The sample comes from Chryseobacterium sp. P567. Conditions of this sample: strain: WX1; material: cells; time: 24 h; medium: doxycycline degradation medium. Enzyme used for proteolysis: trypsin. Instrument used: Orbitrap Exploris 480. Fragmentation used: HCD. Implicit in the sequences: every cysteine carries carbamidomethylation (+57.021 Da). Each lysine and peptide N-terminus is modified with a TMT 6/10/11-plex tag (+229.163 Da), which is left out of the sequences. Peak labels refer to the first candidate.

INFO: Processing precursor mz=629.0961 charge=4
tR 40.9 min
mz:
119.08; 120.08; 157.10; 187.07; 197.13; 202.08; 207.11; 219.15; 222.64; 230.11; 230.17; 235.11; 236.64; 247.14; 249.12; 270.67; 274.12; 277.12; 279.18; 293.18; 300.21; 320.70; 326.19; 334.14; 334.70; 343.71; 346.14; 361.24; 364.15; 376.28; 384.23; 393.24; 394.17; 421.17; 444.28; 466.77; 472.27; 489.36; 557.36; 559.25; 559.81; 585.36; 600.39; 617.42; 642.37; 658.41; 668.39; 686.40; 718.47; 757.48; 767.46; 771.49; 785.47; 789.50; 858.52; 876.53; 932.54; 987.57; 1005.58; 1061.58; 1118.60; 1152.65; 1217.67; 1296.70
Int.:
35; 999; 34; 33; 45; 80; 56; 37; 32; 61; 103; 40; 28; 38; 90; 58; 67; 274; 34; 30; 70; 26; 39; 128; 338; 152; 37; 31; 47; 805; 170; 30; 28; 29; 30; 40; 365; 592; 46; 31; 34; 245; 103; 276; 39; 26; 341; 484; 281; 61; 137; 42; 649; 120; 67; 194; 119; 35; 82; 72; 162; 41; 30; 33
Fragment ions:
  376.28 y1
  489.36 y2
  617.42 y3
  718.47 y4
  789.50 y5
  876.53 y6
  1005.58 y7
  1152.65 y8
  1296.70 y10
  472.27 b2
  585.36 b3
  686.40 b4
  785.47 b5
  932.54 b6
  1061.58 b7
  1118.60 b8
  1217.67 b9
  600.39 y3-NH3
  771.49 y5-H2O
  858.52 y6-H2O
  987.57 y7-H2O
  668.39 b4-H2O
  767.46 b5-H2O
  444.28 a2
  557.36 a3
  658.41 a4
  757.48 a5
  157.10 GV internal
  187.07 EG internal
  207.11 SF-CO internal
  219.15 VF-CO internal
  230.11 TQ internal
  235.11 SF internal
  247.14 VF internal
  249.12 FE-CO internal
  277.12 FE internal
  334.14 FEG internal
  346.14 SFE-H2O internal
  364.15 SFE internal
  421.17 GSFE internal
  120.08 imm(F)
  230.17 whole tag
Top hit: NQITVFEGVGSFESATQIK
Estimated confidence: very high
Modified residues: only the fixed ones | Elemental formula: C107[13C]8H183N25[15N]2O35 | Theoretical neutral mass: 2512.3579 Da | Bonds covered: 16 of 18 | Observed mass: 2512.355 Da | Order taken from the database: N1-Q2, G10-S11